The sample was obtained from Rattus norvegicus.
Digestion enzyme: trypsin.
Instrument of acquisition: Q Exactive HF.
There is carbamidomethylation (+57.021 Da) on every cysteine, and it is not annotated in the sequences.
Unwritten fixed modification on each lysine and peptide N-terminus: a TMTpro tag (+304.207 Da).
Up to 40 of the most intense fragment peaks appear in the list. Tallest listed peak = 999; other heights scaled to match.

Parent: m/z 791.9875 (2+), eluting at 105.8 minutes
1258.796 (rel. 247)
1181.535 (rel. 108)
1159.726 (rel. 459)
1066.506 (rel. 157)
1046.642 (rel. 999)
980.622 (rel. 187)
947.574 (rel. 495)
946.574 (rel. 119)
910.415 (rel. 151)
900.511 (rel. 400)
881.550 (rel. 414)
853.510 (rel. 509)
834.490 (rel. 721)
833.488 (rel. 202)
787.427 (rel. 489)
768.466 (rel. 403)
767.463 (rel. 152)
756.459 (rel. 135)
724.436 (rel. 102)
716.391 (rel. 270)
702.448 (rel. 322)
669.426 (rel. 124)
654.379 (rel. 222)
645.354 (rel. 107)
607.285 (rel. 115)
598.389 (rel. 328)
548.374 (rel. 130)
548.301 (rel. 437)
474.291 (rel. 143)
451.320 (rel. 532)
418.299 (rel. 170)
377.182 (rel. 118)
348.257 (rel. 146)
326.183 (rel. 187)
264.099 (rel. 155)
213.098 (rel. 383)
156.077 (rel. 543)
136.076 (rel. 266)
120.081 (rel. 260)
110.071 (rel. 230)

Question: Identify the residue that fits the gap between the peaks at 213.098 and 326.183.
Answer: For a gap of 113.085, the match is leucine or isoleucine (L/I), with residue mass 113.084.

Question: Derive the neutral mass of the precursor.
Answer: 1581.960 Da, calculated as (m/z − 1.00728) × 2.

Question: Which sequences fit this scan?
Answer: LLGNMIVIVLGH
P(correct): 0.99

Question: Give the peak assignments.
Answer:
156.077: y1
213.098: y2
702.448: b4
110.071: imm H
833.488: b5
326.183: y3
418.299: b1
946.574: b6

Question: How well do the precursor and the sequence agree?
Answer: m/z (calc) = 791.9873; error = +0.2 ppm.

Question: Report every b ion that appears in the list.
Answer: b1, b4, b5 and b6.

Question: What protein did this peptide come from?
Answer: Hemoglobin subunit beta-2 (P11517), residues 106 to 117 (other genes whose proteins hold it: 1).

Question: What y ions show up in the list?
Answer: y1, y2 and y3.